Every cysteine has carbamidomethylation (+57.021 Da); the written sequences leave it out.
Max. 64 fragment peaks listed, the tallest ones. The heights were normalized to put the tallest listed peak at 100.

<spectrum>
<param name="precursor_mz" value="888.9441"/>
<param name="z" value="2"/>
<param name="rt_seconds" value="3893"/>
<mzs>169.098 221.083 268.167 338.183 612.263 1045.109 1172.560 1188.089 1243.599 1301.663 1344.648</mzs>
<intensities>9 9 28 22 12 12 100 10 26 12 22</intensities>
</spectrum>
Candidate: ATLFTAPTTATTFDYR
Estimated confidence: 0.90
Not ruled out: none in contention
Molecular formula: C81H121N19O26 | Precursor error: +0.4 ppm | Explained intensity: 79% | Bonds covered: 4 of 15 | Protein match: DNA, SC005 (AO090005000078, Q2UTC1) | Taxon: Aspergillus oryzae | Measured neutral mass: 1775.874 Da | Residues whose order the peaks leave open: A1-F4, P7-D14, Y15-R16
Identified fragments:
* 169.098 = internal-AP
* 268.167 = b(3)-H2O
* 338.183 = y(2)
* 1172.560 = y(10)
* 1243.599 = y(11)
* 1344.648 = y(12)

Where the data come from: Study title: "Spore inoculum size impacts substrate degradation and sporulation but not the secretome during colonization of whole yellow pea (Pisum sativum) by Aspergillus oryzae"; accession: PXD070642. The study's record names Lathyrus oleraceus and Aspergillus oryzae RIB40. The study asks how spore inoculum size affects solid-state fermentation of whole yellow pea by Aspergillus oryzae, grown for 7 days. Aqueous extracts of colonized peas from different inoculum sizes were compared by secretome proteomics, alongside enzyme assays, colonization, biomass loss and sporulation. enzyme=trypsin. The peptides were measured on Orbitrap Exploris 480.